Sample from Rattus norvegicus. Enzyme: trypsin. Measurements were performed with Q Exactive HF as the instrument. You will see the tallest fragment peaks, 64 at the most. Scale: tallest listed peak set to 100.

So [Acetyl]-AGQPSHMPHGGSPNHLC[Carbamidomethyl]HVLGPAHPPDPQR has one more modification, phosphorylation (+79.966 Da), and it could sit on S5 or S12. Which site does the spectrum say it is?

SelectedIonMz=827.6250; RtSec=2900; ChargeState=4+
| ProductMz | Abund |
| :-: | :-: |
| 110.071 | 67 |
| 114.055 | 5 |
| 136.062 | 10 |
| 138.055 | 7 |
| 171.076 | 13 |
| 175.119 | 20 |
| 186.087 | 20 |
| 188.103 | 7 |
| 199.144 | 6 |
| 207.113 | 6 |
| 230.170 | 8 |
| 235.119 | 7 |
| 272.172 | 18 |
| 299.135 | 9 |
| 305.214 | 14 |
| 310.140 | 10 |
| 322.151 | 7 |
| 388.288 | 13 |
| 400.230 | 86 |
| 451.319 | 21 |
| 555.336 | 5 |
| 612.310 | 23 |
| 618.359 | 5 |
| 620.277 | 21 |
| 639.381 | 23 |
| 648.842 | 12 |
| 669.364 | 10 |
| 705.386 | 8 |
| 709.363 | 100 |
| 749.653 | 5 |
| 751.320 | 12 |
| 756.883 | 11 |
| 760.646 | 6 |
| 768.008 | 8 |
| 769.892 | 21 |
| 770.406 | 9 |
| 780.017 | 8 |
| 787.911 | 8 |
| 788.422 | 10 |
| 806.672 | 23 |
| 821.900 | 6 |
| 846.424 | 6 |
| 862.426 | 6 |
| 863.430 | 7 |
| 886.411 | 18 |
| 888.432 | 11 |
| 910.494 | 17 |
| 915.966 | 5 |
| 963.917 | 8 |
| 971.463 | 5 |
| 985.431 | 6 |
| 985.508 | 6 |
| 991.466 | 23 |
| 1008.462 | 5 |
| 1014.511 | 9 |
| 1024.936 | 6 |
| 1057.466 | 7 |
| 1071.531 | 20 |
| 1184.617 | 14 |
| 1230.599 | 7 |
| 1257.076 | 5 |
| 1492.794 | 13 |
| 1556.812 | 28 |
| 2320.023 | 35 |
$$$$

A modification at S12 accounts for b_6 at 620.277, b_7 at 751.320 and b_9 at 985.431, whereas one at S5 does not. Assigned site S12: [Acetyl]-AGQPSHMPHGGS[Phospho]PNHLC[Carbamidomethyl]HVLGPAHPPDPQR.

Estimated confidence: 0.99
Identified fragments: Imm-H at 110.071; b_1 at 114.055; b_2 at 171.076; y_1 at 175.119; internal-GQ at 186.087; internal-PH at 235.119; b_3 at 299.135; internal-PPD at 310.140; internal-PSH at 322.151; y_3 at 400.230; y_5 at 612.310; b_6 at 620.277; y_6 at 709.363; b_7 at 751.320; y_7 at 846.424; y_16^2 at 915.966; b_18-H3PO4^2 at 963.917; b_9 at 985.431; y_9 at 1014.511; y_10 at 1071.531; y_11 at 1184.617